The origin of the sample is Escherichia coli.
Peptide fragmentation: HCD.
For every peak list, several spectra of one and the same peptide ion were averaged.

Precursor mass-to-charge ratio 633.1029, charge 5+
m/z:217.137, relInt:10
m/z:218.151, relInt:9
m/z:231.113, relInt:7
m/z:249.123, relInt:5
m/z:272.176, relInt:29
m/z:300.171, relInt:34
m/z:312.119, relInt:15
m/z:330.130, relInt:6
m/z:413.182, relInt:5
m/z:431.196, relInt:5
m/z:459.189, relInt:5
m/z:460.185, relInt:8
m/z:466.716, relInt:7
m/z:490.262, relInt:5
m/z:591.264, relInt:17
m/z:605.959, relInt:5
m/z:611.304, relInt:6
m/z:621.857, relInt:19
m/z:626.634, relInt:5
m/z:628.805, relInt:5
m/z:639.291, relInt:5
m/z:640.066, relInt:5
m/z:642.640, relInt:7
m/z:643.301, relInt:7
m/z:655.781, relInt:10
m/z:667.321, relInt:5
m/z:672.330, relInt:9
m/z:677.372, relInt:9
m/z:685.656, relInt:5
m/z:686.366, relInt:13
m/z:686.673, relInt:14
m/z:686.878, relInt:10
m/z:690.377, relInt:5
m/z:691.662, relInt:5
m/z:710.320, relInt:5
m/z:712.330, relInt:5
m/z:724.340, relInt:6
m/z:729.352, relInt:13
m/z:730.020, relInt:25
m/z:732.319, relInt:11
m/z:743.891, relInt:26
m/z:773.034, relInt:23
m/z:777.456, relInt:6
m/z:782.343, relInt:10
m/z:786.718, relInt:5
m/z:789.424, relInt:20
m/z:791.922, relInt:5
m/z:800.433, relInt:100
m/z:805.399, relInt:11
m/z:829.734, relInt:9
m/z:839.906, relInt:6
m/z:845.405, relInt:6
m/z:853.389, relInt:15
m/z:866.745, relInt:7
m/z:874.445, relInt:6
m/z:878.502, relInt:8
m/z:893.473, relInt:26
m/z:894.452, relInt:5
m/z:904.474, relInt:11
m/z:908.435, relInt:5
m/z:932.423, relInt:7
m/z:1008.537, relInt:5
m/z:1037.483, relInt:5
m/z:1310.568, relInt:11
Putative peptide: EAEFPTGIMLEQHAIAIPHC(gsh)EAIHAK
Conf.: probable, 90%
Mods: glutathionylation on C20
Formula: C137H213N37O43S3
Monoisotopic mass: 3160.4780 Da
Bonds covered: 11 of 25
Protein: PTS system galactitol-specific EIIA component (gatA, P69828)
Protein's organism: Escherichia coli
Matched peaks: {"218.151": "y2", "312.119": "b3-H2O", "330.130": "b3", "459.189": "b4-H2O", "605.959": "y14 3+", "655.781": "y9 2+", "691.662": "y16 3+", "712.330": "y10 2+", "729.352": "y17 3+", "732.319": "b7", "773.034": "y18 3+", "829.734": "y20 3+", "839.906": "y13 2+", "845.405": "b8", "908.435": "y14 2+", "1310.568": "y9"}